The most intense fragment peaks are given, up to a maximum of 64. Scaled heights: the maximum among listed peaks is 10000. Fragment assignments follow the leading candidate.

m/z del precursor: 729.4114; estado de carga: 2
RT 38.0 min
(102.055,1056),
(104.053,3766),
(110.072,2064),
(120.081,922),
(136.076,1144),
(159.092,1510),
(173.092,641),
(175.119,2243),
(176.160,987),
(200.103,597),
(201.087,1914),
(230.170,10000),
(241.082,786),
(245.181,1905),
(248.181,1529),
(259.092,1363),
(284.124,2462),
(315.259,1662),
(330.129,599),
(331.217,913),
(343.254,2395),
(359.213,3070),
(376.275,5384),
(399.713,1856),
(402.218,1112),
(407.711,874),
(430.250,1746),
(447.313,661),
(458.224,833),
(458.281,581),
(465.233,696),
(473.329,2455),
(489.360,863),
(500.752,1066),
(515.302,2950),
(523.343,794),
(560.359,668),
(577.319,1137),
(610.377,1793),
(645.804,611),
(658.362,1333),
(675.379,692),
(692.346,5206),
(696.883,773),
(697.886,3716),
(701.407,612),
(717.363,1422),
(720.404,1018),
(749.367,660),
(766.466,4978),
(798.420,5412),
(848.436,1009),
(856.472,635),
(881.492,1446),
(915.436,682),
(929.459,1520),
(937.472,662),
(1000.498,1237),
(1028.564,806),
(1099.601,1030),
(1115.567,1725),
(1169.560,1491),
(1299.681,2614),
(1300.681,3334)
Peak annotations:
102.055	E immonium
120.081	F immonium
230.170	intact tag
331.217	a1
359.213	b1
376.275	y1
430.250	b2
523.343	y2
577.319	b3
610.377	y3
692.346	b4
720.404	precursor-18^2
749.367	b5
766.466	y5
848.436	b6
881.492	y6
1028.564	y7
1099.601	y8
Interpretation: [+229.1629]-EAFN[+0.9840]GVSFK[+229.1629]
Match confidence: fairly high, 90%
Modified residues: a TMT 6/10/11-plex tag on the N-terminus, deamidation on N4 and a TMT 6/10/11-plex tag on K9 | Formula: C62[13C]8H106N12[15N]2O19 | Mass error: +7.9 ppm | Intensity explained: 38% | Bonds covered: 8 of 8

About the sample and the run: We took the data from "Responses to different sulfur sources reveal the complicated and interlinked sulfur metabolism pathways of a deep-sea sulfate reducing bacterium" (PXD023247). The sample comes from Oceanidesulfovibrio marinus. Sample details: run type: fraction series; strain: CS1; material: cells. Protein digestion was performed with trypsin. Note that the data were acquired on Q Exactive Plus with HCD fragmentation.